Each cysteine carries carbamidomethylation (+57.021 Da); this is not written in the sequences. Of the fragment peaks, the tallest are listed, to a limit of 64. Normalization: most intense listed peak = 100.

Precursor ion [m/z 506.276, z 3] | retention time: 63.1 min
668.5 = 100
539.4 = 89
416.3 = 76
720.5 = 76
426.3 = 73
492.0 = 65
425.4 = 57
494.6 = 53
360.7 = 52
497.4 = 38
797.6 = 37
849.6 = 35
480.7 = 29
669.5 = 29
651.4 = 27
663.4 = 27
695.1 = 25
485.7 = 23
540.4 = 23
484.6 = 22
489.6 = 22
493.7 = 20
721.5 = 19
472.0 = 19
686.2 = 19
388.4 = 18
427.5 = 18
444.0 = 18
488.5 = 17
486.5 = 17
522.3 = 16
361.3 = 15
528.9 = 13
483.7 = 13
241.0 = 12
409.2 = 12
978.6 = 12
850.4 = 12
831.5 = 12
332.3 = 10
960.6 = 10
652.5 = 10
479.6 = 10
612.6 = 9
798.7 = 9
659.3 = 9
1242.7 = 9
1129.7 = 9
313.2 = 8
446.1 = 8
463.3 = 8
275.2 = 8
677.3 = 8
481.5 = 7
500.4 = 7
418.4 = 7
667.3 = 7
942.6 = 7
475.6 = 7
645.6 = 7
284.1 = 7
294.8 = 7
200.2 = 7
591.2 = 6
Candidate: [+43.0058]-RLLIEEGCDIKK (0.90)
Modifications: carbamylation on the N-terminus | Calculated monoisotopic mass: 1515.8079 Da | Bond coverage: 10 of 11 | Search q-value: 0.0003 | Species: Bacillus subtilis | Neutral mass: 1515.806 Da | Residues whose order the peaks leave open: C8-D9
Ion assignments: 275.2 -> y2, 388.4 -> y3, 663.4 -> y5, 332.3 -> y5++, 720.5 -> y6, 360.7 -> y6++, 241.0 -> y6+++, 849.6 -> y7, 425.4 -> y7++, 284.1 -> y7+++, 978.6 -> y8, 659.3 -> y11++, 200.2 -> b1, 313.2 -> b2, 426.3 -> b3, 539.4 -> b4, 668.5 -> b5, 797.6 -> b6, 1129.7 -> b9, 1242.7 -> b10, 686.2 -> b11++, 416.3 -> y7-H2O++, 960.6 -> y8-H2O, 409.2 -> b3-NH3, 522.3 -> b4-NH3, 651.4 -> b5-NH3, 500.4 -> precursor-H2O+++, 427.5 -> b3 M+1, 540.4 -> b4 M+1, 652.5 -> b5-NH3 M+1, 669.5 -> b5 M+1, 721.5 -> y6 M+1, 798.7 -> b6 M+1, 850.4 -> y7 M+1

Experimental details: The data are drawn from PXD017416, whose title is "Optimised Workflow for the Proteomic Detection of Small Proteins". The sample was sourced from Bacillus subtilis subsp. subtilis str. 168. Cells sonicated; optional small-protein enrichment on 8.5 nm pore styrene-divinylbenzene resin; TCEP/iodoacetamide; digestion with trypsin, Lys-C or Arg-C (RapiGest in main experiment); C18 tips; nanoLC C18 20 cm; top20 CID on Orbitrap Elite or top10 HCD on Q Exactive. Protease for the digest: trypsin. Fragmented by CID. Low-resolution MS/MS; allow 0.5 m/z on fragment masses.